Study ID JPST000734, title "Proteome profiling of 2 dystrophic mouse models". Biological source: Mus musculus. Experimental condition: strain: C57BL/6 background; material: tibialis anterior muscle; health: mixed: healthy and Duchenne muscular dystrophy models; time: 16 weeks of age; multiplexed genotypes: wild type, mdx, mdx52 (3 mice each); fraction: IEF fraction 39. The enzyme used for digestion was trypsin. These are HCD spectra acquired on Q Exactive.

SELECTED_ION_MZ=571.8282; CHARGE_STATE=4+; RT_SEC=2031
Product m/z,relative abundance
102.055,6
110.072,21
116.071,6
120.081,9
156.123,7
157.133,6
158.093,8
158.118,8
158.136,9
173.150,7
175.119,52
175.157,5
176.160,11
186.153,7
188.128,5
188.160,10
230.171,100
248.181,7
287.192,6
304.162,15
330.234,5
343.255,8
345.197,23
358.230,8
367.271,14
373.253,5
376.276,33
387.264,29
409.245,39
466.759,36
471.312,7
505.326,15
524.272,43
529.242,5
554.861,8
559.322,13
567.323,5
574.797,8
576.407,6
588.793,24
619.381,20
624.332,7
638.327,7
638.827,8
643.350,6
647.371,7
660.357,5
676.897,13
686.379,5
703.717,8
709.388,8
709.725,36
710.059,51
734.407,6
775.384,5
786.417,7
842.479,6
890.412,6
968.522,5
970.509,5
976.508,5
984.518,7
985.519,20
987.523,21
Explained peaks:
102.055 → E immonium
120.081 → F immonium
230.171 → intact tag
345.197 → b1
367.271 → y2++
376.276 → y1
409.245 → b3++
466.759 → b4++
505.326 → y4++
524.272 → b5++
554.861 → y5++
567.323 → p-H2O++++
588.793 → b6++
619.381 → y6++
638.327 → b7++
638.827 → b7++ iso1
647.371 → y10+++
676.897 → y7++
734.407 → y8++
Best hit: [TMT6plex]-DK[TMT6plex]DDDEVFEK[TMT6plex]K[TMT6plex], 99%
Molecular formula: C90[13C]16H170N18[15N]4O32 | Theoretical neutral mass: 2283.2770 Da | Precursor error: +2.9 ppm | Intensity explained: 46% | From protein: Eukaryotic translation initiation factor 4 gamma 1 (Eif4g1, Q6NZJ6) | Residues: 858-868 | Protein's organism: Mus musculus | Order taken from the database: K2-D3, F8-E9